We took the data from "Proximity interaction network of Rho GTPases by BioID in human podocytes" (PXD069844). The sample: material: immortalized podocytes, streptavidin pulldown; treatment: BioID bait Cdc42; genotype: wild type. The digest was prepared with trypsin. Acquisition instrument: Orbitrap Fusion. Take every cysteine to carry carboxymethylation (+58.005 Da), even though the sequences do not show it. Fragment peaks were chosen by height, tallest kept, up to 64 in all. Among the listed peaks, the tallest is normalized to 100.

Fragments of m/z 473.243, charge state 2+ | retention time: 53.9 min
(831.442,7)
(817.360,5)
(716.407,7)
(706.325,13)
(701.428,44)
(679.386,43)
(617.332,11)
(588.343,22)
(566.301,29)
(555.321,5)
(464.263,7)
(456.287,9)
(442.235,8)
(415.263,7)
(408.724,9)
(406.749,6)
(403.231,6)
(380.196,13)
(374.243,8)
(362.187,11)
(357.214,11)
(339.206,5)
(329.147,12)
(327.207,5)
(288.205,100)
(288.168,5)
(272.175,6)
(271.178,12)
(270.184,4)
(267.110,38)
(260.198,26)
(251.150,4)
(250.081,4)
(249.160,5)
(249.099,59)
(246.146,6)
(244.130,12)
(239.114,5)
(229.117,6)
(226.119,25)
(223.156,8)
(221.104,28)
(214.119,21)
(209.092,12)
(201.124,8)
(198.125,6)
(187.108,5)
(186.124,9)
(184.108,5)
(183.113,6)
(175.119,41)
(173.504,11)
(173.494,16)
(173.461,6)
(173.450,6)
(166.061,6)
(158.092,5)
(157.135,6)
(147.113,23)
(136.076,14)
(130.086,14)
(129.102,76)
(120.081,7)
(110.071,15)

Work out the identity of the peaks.
175.119 is y1; 288.205 is y2; 403.231 is y3; 566.301 is y4; 679.386 is y5; 408.724 is y6²⁺; 267.110 is b2; 380.196 is b3; 158.092 is y1-NH3; 271.178 is y2-NH3; 249.099 is b2-H2O; 362.187 is b3-H2O; 239.114 is a2; 201.124 is int DL-CO; 223.156 is int HI-CO; 229.117 is int DL; 251.150 is int HI; 110.071 is imm H; 136.076 is imm Y

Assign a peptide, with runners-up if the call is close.
EHIYDLR (confidence 99%)

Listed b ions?
b2 and b3.

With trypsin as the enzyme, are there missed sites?
It has none.